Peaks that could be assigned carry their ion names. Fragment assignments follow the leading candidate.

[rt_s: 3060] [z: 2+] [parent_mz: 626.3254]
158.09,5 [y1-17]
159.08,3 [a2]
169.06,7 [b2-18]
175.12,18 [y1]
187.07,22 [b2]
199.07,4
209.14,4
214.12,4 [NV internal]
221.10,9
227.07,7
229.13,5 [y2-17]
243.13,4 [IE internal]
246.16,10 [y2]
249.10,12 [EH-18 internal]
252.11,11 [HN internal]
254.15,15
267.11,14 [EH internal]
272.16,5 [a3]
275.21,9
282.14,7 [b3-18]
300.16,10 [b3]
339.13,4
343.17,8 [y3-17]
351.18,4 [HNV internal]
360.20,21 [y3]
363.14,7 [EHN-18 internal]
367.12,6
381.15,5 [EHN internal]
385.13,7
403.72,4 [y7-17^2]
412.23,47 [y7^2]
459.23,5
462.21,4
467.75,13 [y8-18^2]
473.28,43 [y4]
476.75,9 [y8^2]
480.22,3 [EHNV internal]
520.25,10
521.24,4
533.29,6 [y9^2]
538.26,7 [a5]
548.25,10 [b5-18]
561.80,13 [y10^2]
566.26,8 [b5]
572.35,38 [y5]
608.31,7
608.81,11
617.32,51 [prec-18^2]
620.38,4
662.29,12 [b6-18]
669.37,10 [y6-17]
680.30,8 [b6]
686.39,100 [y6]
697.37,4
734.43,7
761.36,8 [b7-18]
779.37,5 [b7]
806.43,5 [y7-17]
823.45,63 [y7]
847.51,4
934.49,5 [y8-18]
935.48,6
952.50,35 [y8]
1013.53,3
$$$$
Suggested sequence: EGIEHNVLNAR (confidence 99%)
Mods: none | Chemical formula: C52H86N18O18 | Matched intensity: 84% | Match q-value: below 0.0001 | Organism: Ruegeria pomeroyi | Measured neutral mass: 1250.636 Da

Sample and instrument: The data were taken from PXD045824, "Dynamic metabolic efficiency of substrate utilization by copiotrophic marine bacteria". The study covers Alteromonas macleodii and Ruegeria pomeroyi DSS-3. Conditions of this sample: strain: DSS-3; material: cells; medium: glucose + acetate. Cleaved with trypsin. Instrument for these spectra: Orbitrap Fusion.